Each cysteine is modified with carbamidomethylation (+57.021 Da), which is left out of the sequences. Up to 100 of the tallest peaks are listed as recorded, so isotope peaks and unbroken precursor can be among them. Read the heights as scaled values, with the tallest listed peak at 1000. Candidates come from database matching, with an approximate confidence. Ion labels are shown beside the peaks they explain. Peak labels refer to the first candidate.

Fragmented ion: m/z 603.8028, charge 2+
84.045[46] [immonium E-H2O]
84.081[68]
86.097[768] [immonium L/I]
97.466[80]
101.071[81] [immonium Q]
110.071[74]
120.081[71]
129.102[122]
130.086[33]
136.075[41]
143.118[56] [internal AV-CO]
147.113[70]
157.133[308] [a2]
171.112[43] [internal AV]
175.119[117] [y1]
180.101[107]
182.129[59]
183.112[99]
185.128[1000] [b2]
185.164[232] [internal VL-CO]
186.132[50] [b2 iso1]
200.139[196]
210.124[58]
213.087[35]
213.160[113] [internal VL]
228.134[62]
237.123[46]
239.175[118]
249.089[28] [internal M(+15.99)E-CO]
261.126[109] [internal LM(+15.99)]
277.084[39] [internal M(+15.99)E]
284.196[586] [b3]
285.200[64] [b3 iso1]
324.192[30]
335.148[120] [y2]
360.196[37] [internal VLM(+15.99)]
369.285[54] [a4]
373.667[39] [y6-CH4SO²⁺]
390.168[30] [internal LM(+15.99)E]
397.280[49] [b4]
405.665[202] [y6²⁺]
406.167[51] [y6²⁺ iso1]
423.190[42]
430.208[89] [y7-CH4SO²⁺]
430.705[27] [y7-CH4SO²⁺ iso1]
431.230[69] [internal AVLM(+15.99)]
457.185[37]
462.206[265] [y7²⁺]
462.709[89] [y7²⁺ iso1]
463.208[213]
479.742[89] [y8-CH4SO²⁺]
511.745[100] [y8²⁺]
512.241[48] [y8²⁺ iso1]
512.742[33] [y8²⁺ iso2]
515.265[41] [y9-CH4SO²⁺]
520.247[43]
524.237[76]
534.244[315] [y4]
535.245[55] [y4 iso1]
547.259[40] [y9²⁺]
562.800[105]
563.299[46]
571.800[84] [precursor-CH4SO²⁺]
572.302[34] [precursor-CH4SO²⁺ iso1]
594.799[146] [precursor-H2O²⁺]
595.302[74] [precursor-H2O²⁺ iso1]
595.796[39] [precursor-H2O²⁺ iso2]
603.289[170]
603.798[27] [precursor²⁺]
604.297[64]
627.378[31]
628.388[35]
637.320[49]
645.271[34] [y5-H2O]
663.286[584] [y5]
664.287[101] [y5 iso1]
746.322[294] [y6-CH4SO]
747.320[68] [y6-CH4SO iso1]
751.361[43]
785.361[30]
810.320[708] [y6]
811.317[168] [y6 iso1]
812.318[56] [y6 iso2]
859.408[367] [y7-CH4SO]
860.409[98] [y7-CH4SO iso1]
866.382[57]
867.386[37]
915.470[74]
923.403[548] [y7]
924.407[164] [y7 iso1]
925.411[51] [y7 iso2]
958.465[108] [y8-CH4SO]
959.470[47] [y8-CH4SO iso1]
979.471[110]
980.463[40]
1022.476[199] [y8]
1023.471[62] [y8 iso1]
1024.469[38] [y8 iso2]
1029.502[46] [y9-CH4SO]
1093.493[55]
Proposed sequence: LAVLM(+15.99)EAQCR (confidence 99%)
Error: +1.1 ppm; Protein: Telomere length regulation protein TEL2 homolog (TELO2, Q9Y4R8); Location: 133-142; Protein's organism: Homo sapiens; Order taken from the database: A7-Q8

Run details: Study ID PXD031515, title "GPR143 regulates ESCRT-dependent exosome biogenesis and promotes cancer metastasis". This one is from Homo sapiens. Run on Q Exactive.